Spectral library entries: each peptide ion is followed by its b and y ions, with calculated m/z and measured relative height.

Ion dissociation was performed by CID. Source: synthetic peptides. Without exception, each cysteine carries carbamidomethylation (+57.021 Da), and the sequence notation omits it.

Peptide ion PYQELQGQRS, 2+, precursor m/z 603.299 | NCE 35
261.123:27 b2
262.151:20 y2
288.148:13 y5²⁺
389.182:40 b3
390.210:13 y3
447.231:87 y4
473.241:13 y8²⁺
518.225:53 b4
550.778:100 b9²⁺
554.773:13 y9²⁺
575.290:67 y5
631.309:20 b5
688.374:47 y6
759.367:33 b6
817.416:67 y7
944.447:20 b8
945.475:73 y8
1108.538:7 y9

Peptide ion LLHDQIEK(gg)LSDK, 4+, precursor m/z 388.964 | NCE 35
147.113:3 y1
175.090:1 y3²⁺
227.175:2 b2
240.134:6 b4²⁺
262.140:2 y2
304.164:1 b5²⁺
316.178:1 y7³⁺
349.172:14 y3
352.701:7 y5²⁺
358.865:2 y8³⁺
360.706:23 b6²⁺
364.234:4 b3
364.533:4 b8³⁺
402.228:3 b9³⁺
417.222:5 y6²⁺
425.227:2 b7²⁺
431.238:1 b10³⁺
442.893:10 y10³⁺
462.256:9 y4
469.581:4 b11³⁺
473.764:8 y7²⁺
479.261:2 b4
480.588:100 y11³⁺
537.793:2 y8²⁺
546.296:3 b8²⁺
607.320:8 b5
646.354:1 b10²⁺
663.836:1 y10²⁺
704.394:1 y5
720.404:1 b6

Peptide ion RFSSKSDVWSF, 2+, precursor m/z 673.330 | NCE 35
253.118:11 y2
304.177:5 b2
391.209:10 b3
404.701:9 b7²⁺
434.714:2 y7²⁺
439.198:22 y3
454.235:9 b8²⁺
478.241:14 b4
538.266:40 y4
547.275:68 b9²⁺
590.791:100 b10²⁺
595.280:3 y10²⁺
606.336:27 b5
653.293:7 y5
693.368:15 b6
808.395:57 b7
868.420:3 y7
907.463:86 b8
955.452:4 y8
1093.542:22 b9
1180.575:4 b10
1189.552:1 y10